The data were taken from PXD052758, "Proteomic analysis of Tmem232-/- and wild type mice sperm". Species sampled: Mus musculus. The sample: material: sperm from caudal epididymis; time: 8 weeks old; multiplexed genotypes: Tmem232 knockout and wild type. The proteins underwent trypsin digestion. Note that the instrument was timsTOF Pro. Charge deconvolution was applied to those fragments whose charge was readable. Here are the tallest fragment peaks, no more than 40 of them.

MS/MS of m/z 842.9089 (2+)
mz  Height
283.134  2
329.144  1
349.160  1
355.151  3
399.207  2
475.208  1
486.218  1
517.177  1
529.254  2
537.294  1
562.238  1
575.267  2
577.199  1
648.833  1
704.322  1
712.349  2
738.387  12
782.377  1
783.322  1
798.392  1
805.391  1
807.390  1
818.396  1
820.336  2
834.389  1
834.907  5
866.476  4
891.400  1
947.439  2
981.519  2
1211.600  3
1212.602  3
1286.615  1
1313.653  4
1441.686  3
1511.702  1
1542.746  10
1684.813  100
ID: AATETTEDKPLESHR, probability 0.99
Modified residues: none
Elemental formula: C69H113N21O28
Calculated mass: 1683.8064 Da
Error: -1.9 ppm
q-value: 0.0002
Taxon: Mus musculus
Measured neutral mass: 1683.803 Da
Order not shown by the fragments: E4-T5, P10-E12, S13-R15
Explained peaks: 399.207: y3, 575.267: b6, 704.322: b7, 712.349: y12-H2O^2+, 738.387: y6, 798.392: y14-H2O^2+, 807.390: y14^2+, 834.389: parent-NH3^2+, 866.476: y7, 947.439: b9, 981.519: y8, 1211.600: y10, 1212.602: y10 isotope, 1286.615: b12, 1441.686: y12, 1542.746: y13, 1684.813: parent